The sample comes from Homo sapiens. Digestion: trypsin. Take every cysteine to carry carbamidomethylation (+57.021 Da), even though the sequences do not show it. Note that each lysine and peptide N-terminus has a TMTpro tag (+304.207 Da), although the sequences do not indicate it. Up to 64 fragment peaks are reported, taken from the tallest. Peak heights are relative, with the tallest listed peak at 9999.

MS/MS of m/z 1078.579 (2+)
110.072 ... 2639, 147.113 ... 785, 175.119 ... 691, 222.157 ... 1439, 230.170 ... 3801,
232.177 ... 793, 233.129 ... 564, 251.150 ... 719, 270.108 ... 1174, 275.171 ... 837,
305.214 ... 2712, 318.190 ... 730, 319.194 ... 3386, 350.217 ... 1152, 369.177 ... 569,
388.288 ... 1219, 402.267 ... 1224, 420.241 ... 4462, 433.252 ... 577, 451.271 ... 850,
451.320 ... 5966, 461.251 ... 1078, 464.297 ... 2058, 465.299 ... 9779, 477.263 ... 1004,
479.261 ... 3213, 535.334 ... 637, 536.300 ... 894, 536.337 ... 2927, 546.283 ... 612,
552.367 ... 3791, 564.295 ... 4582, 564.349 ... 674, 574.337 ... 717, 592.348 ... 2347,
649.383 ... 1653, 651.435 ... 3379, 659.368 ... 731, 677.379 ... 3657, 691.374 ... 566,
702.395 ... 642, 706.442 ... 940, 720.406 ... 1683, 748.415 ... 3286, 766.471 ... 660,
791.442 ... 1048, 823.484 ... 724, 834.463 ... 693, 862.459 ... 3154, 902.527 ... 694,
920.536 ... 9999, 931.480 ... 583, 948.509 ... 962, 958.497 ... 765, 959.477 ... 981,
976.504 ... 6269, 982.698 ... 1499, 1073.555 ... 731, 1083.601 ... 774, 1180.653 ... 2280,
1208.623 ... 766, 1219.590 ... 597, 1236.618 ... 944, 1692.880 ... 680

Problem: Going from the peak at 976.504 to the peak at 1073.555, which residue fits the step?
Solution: A gap of 97.051 fits proline (P), residue mass 97.053.

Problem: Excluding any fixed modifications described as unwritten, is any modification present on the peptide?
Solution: None to report.

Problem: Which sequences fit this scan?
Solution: DGSLANNPYPGDVTK
Conf.: secure, 99%

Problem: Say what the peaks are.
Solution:
451.320 y1
552.367 y2
651.435 y3
823.484 y5
920.536 y6
1083.601 y7
1180.653 y8
420.241 b1
477.263 b2
564.295 b3
677.379 b4
748.415 b5
862.459 b6
976.504 b7
1073.555 b8
1236.618 b9
902.527 y6-H2O
546.283 b3-H2O
659.368 b4-H2O
958.497 b7-H2O
959.477 b7-NH3
1219.590 b9-NH3
536.300 a3
649.383 a4
834.463 a6
948.509 a7
1208.623 a9
270.108 internal PGD
369.177 internal PGDV
305.214 whole tag

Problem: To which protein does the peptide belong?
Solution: Ubiquitin-associated protein 2 (UBAP2, Q5T6F2), residues 854 to 868.

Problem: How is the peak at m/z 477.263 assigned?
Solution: The ion at m/z 477.263 is b2, corresponding to the first 2 residues (DG), charge 1+.